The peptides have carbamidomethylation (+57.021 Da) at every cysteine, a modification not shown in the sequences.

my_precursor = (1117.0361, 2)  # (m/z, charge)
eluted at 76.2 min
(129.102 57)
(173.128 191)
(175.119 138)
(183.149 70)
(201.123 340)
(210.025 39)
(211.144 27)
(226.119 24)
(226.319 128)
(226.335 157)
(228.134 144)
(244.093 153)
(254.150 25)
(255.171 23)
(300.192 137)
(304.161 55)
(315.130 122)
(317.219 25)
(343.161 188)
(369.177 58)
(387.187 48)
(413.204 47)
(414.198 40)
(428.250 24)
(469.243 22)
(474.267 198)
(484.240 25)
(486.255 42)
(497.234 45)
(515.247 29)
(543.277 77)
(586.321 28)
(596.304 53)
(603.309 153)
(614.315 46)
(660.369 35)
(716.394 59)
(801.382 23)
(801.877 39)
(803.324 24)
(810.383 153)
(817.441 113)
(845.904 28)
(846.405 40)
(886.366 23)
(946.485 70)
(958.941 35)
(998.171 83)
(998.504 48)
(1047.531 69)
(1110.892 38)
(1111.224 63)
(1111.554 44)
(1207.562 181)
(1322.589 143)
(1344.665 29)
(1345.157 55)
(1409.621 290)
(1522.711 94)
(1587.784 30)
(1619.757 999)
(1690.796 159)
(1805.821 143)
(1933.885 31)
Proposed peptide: SLVQDAPLSDCTETIEGLER (very strong, 99%)
PTMs: only the fixed ones
Elemental formula: C92H153N25O37S
Monoisotopic mass: 2232.0580 Da
Mass error: -0.2 ppm
Cleavages seen: 17 of 19
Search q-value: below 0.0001
Measured neutral mass: 2232.058 Da
Residues the ladder does not order: S1-L2, G17-L18
Assignments: 173.13 -> a2 | 175.12 -> y1 | 183.15 -> PL-28 internal | 201.12 -> b2 | 211.14 -> PL internal | 228.13 -> VQ internal | 244.09 -> QD internal | 300.19 -> b3 | 304.16 -> y2 | 315.13 -> QDA internal | 343.16 -> VQD internal | 413.20 -> PLSD internal | 414.20 -> VQDA internal | 428.25 -> b4 | 474.27 -> y4 | 543.28 -> b5 | 586.32 -> a6 | 596.30 -> b6-18 | 603.31 -> y5 | 614.32 -> b6 | 716.39 -> y6 | 801.38 -> y14-18^2+ | 801.88 -> y14-17^2+ | 810.38 -> y14^2+ | 817.44 -> y7 | 845.90 -> y15^2+ | 846.41 -> y15^2+ iso1 | 946.49 -> y8 | 1047.53 -> y9 | 1207.56 -> y10 | 1322.59 -> y11 | 1409.62 -> y12 | 1522.71 -> y13 | 1619.76 -> y14 | 1690.80 -> y15 | 1805.82 -> y16 | 1933.89 -> y17

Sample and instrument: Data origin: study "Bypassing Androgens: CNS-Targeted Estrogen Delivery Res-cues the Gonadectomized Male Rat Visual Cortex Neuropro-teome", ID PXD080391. The sample analysed here came from Rattus norvegicus. The study asks how androgen deprivation by orchiectomy changes the visual cortex proteome of male Brown Norway rats. It also tests whether brain-targeted estradiol delivery from DHED prodrug eye drops reverses these changes. The discovery comparison is intact (naive) versus orchiectomized rats, n=5 each; a second set compares orchiectomized rats given DHED or vehicle eye drops for 21 days. Recorded for this sample: strain: Brown Norway; material: visual cortex. The digesting enzyme was trypsin. Mass spectrometer: Orbitrap Exploris 480.